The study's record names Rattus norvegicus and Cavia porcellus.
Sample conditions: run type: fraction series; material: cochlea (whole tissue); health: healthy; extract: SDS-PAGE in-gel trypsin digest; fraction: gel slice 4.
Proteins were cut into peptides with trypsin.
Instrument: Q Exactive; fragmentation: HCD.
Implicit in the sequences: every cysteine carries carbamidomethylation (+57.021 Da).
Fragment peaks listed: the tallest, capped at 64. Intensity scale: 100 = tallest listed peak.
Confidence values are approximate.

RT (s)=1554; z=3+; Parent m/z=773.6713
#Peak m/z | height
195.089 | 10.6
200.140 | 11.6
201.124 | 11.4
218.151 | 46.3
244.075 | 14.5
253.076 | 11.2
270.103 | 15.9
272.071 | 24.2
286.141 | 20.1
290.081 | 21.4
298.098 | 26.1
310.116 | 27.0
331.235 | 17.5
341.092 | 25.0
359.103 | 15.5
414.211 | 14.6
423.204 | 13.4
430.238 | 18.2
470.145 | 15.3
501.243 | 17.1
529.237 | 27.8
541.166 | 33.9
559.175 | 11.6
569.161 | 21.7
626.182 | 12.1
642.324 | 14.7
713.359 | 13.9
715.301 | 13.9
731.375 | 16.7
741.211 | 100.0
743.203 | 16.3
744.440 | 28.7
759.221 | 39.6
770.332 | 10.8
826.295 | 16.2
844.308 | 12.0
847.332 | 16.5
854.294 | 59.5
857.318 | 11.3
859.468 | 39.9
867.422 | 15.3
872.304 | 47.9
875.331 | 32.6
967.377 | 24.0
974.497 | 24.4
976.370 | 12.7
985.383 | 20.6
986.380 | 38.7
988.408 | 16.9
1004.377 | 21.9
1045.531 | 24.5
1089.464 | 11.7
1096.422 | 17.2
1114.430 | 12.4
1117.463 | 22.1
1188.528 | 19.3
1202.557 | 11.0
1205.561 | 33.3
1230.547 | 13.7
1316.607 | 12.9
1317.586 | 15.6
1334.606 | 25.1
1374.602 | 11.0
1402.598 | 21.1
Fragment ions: y2 +AK 218.151 | y3 +L 331.235 | y6 +RQE 744.440 | y7 +D 859.468 | y7++ 430.238 | y8 +D 974.497 | y9 +A 1045.531 | y10 +C 1205.561 | y11 +E 1334.606 | b2 +EC 290.081 | b6 759.221 | b7 +L 872.304 | b8 +L 985.383 | b9 +E 1114.430 | y2-H2O 200.140 | y2-NH3 201.124 | y10-NH3 1188.528 | y11-NH3 1317.586 | b2-H2O 272.071 | b4-H2O 569.161 | b5-H2O 626.182 | b6-H2O 741.211 | b7-H2O 854.294 | b8-H2O 967.377 | b9-H2O 1096.422 | a7 844.308 | internal HG 195.089 | internal CH-CO 270.103 | internal GDL 286.141 | internal CH 298.098 | internal HGD 310.116 | internal RQE 414.211 | internal CHGD 470.145 | internal DRQE 529.237
Sequence: ECCHGDLLECADDRQELAK (prob. 0.99)
Calculated mass: 2317.9726 Da
Error: +8.4 ppm
Share of listed intensity explained: 63%
Measured neutral mass: 2317.992 Da
Residues whose order the peaks leave open: E1-C2, C3-D6, R14-E16, A18-K19